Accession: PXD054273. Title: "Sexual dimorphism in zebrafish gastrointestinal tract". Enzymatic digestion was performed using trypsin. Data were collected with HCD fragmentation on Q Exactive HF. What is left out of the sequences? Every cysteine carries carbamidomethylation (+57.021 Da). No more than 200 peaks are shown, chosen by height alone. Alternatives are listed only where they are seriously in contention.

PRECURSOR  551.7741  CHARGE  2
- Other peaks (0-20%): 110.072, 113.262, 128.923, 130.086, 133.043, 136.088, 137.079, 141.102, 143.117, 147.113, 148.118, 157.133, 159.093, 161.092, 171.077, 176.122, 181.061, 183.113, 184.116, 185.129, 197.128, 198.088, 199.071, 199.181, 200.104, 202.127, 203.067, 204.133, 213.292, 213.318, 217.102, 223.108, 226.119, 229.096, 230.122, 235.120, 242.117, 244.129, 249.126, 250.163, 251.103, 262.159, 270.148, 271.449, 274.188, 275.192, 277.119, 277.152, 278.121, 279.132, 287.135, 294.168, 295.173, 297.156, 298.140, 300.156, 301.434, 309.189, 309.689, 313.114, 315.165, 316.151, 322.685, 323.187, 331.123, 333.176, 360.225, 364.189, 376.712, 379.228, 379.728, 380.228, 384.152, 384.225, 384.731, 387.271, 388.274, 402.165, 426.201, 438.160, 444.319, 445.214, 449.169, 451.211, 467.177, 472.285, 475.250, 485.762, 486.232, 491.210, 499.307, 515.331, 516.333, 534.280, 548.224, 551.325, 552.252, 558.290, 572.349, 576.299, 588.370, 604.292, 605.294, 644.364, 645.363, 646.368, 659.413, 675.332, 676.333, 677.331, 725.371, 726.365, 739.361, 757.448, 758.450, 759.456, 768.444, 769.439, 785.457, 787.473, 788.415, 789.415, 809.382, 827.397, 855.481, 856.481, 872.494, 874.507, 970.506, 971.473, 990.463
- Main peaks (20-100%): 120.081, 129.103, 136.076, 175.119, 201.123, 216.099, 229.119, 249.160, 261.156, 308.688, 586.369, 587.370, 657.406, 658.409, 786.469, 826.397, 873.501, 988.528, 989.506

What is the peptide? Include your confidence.
- LYSYTDVNK: 99%

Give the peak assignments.
136.076 → imm. Y
249.160 → a2
826.397 → y7
129.103 → y1-H2O
261.156 → y2
827.397 → y7 13C
147.113 → y1
277.152 → b2
576.299 → y5
739.361 → y6
130.086 → y1-NH3
467.177 → SYTD internal
250.163 → a2 13C
360.225 → y3
244.129 → y2-NH3
475.250 → y4
809.382 → y7-NH3
137.079 → imm. Y 13C
262.159 → y2 13C
558.290 → y5-H2O
364.189 → b3
486.232 → y8-H2O²⁺
148.118 → y1 13C
Probable second peptide in the scan: LDSQAAQLVR (2+), giving y1 175.119, b2 229.119, y2 274.188, b3 316.151, y3 387.271, y4 515.331, y5 586.369, y6 657.406, y8 872.494